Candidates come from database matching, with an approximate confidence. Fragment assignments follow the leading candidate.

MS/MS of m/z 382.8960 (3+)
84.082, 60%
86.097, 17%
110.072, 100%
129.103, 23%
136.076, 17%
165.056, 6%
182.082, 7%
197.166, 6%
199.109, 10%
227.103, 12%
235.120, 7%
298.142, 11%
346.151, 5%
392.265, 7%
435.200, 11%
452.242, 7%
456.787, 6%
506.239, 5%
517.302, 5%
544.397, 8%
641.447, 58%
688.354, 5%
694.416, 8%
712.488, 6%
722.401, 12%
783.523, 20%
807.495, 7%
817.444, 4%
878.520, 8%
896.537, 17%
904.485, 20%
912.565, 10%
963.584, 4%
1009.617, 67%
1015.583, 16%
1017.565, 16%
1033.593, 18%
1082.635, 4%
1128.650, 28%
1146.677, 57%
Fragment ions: y4 544.40; y5 +P 641.45; y6 +A 712.49; y7 +A 783.52; y7++ 392.27; y8 +E 912.57; y8++ 456.79; y9 +P 1009.62; b2 +HP 235.12; b4 +EA 435.20; b5 +A 506.24; b9 1015.58; b3-H2O 346.15; precursor 1146.68; PE-CO internal 199.11; PE internal 227.10; PEA internal 298.14; imm(K-NH3) 84.08; imm(L/I) 86.10; imm(H) 110.07
Assignment: HPEAAPKRKL
Probability correct: 0.99
PTMs: none
Monoisotopic mass: 1145.6669 Da
Precursor mass error: -0.7 ppm
Share of listed intensity explained: 69%
Bonds covered: 7 of 9
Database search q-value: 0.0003
From protein: Disks large-associated protein 4 (DLGAP4, Q9Y2H0)
Location: 655-664
Order not shown by the fragments: K7-K9

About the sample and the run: organism=Homo sapiens. Experimental condition: extract: MHC class I immunoprecipitated peptides. Take into account that no protease digestion was applied to these peptides. Spectrometer: orbitrap.